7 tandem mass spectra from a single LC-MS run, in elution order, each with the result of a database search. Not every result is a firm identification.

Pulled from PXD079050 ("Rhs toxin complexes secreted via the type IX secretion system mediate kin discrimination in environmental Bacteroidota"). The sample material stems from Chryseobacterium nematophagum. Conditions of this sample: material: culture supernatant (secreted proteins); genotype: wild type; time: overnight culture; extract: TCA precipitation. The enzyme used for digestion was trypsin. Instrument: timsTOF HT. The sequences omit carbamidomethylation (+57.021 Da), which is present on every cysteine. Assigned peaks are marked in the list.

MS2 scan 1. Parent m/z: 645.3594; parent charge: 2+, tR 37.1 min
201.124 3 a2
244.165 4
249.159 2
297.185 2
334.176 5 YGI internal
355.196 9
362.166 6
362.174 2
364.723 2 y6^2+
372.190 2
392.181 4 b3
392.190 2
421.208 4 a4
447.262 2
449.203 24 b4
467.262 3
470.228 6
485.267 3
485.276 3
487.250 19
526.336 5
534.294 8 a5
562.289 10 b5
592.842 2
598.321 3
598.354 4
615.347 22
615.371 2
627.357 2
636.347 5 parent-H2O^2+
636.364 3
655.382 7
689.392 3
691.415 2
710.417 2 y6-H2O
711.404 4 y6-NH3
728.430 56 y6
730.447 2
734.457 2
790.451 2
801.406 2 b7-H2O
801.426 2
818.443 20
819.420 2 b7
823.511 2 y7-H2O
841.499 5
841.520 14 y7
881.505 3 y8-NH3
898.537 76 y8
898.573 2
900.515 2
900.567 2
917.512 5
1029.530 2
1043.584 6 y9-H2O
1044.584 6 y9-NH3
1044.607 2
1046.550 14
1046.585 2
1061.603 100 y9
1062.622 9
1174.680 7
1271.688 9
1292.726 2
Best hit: LDYGIKEIPNK [0.75]

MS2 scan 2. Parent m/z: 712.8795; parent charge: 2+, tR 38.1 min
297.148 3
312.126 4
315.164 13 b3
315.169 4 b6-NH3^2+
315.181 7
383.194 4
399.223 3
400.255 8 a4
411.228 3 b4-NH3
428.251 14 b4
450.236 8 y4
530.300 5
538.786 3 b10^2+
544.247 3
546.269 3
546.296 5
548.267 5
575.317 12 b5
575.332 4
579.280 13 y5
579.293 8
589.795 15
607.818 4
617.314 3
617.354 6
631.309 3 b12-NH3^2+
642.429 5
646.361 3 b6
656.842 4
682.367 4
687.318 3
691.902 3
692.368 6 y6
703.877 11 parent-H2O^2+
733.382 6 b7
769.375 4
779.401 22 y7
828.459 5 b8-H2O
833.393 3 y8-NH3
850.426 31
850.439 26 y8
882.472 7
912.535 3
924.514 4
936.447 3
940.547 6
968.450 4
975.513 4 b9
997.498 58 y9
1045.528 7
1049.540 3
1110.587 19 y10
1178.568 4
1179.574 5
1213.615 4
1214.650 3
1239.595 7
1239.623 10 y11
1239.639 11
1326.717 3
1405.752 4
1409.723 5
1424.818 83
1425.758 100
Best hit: GKEIFASIETMAK [0.99]
Precursor mass error: +4.5 ppm | Backbone bonds with an ion: 9 of 12

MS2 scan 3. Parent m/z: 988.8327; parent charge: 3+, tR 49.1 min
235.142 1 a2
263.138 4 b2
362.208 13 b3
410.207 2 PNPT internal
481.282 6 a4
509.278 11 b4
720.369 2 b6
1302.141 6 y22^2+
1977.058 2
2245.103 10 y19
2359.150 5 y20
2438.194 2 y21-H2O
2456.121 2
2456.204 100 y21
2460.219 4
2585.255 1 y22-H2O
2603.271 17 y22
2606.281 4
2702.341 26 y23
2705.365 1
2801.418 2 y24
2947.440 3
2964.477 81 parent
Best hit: YVVFPNPTYDEFFVGNIDKSKEEVK [0.90]
Precursor mass error: +5.7 ppm | Backbone bonds with an ion: 6 of 24 | Protein: T9SS C-terminal target domain-containing protein (D1632_01190, A0A3M7LDK6) | Location: 779-803

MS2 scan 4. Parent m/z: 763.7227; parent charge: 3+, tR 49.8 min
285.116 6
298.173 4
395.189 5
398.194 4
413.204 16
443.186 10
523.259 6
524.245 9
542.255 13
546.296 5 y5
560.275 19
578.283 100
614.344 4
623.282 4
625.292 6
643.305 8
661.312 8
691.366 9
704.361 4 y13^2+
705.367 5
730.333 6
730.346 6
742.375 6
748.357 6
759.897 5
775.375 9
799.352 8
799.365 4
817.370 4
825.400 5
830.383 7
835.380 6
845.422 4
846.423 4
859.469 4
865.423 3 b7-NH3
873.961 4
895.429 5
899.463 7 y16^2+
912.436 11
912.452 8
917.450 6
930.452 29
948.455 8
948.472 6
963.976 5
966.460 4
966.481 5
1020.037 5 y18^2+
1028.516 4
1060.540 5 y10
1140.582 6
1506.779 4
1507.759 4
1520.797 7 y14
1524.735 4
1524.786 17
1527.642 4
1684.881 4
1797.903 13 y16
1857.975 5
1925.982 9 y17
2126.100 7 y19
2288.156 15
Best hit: YSLQNYLYAIEASNIAGKDR [0.90]
Precursor mass error: +1.1 ppm | Backbone bonds with an ion: 8 of 19

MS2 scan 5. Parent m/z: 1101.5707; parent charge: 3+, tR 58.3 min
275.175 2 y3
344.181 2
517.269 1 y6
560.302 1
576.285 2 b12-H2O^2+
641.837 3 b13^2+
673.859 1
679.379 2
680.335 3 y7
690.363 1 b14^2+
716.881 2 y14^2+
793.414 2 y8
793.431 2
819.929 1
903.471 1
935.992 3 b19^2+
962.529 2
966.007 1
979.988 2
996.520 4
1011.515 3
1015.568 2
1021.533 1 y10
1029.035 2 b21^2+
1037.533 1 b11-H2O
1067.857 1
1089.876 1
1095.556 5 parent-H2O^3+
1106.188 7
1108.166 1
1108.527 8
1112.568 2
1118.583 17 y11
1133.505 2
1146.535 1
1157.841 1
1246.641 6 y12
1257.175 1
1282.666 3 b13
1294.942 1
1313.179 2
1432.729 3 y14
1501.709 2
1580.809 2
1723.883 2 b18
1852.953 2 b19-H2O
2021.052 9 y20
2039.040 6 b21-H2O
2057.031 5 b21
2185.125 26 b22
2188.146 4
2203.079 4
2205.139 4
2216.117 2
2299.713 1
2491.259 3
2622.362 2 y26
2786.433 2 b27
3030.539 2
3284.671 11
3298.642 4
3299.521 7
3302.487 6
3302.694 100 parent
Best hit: GKAGFYGGVFANIPVASSFSVQPEVLYNGAGAK [0.90]
Precursor mass error: +4.0 ppm | Backbone bonds with an ion: 12 of 32

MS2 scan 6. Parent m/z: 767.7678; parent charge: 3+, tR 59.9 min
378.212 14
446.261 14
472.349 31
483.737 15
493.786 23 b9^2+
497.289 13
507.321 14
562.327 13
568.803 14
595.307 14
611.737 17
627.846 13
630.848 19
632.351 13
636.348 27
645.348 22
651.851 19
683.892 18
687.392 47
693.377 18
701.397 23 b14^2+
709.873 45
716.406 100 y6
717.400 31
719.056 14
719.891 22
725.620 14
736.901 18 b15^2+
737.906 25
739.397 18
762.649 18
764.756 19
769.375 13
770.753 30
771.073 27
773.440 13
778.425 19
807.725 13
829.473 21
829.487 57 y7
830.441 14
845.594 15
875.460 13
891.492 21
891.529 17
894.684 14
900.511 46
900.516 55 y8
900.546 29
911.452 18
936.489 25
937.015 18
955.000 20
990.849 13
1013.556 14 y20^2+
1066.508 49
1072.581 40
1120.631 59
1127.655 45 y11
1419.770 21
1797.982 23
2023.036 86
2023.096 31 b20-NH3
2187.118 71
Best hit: FKVVLDAVNSTGGIAIPMLLDK [0.90]
Precursor mass error: +0.1 ppm | Backbone bonds with an ion: 6 of 21 | Protein: Phosphoglucosamine mutase (glmM, A0A3M7TDI4) | Location: 183-204

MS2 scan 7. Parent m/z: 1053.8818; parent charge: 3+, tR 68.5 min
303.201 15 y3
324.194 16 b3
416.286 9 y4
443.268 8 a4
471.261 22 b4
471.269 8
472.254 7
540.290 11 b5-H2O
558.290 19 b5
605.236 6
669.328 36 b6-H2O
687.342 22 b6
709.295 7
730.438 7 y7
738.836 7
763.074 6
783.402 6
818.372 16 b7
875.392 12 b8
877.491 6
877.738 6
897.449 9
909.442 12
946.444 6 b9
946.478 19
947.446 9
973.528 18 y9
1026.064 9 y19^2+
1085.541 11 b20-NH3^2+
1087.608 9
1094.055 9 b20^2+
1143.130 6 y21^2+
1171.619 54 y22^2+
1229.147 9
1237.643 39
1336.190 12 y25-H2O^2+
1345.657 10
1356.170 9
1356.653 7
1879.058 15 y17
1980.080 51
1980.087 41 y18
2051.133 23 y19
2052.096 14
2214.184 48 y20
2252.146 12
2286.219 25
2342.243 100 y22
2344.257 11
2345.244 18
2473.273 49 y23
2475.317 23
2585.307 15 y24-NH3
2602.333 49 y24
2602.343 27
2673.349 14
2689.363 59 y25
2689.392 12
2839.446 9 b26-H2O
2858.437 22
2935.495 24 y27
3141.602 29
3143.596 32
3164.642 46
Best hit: [Gln->pyro-Glu]-QLVFSEMGAYATHNVSNIKLENNSIIVGK [0.99]
Precursor mass error: +5.2 ppm | Backbone bonds with an ion: 15 of 28 | Protein: Uncharacterized protein (D1632_15940, A0A3M7LA08) | Location: 50-78